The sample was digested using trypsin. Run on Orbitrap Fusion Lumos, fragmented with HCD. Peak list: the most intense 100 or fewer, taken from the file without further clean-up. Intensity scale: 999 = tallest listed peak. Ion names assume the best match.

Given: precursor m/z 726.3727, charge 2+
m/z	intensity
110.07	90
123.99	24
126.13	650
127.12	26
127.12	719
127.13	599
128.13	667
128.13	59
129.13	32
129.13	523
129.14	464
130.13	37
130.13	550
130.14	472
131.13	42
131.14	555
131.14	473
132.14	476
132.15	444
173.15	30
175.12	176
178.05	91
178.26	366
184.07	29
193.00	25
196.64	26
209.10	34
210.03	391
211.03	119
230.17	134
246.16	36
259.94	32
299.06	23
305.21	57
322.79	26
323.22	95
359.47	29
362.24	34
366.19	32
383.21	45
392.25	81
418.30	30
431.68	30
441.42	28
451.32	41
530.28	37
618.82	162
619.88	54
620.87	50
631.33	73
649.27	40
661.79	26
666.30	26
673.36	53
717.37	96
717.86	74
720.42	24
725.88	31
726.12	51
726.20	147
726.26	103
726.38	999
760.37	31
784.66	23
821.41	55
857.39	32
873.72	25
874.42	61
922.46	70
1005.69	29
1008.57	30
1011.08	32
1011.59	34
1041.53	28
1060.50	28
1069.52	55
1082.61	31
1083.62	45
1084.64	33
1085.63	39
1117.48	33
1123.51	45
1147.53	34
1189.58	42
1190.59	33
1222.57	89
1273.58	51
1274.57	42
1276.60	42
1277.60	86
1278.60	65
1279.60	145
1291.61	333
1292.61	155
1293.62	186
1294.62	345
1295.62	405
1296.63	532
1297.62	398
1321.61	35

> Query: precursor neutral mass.
The calculation (m/z − 1.00728) × 2 returns 1450.731 Da.

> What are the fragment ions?
y1 +R: 175.12
y2 +A: 246.16
y3 +H: 383.21
y4 +F: 530.28
y5 +T: 631.33
y6 +E: 760.37
y7 +N: 874.42
y8 +W: 1060.50
b1 +(+304.21)-S: 392.25
b4 +WNE: 821.41
b5 +T: 922.46
b6 +F: 1069.52
y3-NH3: 366.19
y7-NH3: 857.39
a6: 1041.53
parent-H2O++: 717.37
parent-NH3++: 717.86
H immonium: 110.07
tag ion: 305.21
reporter ion: 126.13
reporter ion: 127.12
reporter ion: 127.12
reporter ion: 127.13
reporter ion: 128.13
reporter ion: 128.13
reporter ion: 129.13
reporter ion: 129.13
reporter ion: 129.14
reporter ion: 130.13
reporter ion: 130.13
reporter ion: 130.14
reporter ion: 131.13
reporter ion: 131.14
reporter ion: 131.14
reporter ion: 132.14
reporter ion: 132.15

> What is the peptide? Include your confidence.
(+304.21)-SWNETFHAR
Confidence: 0.99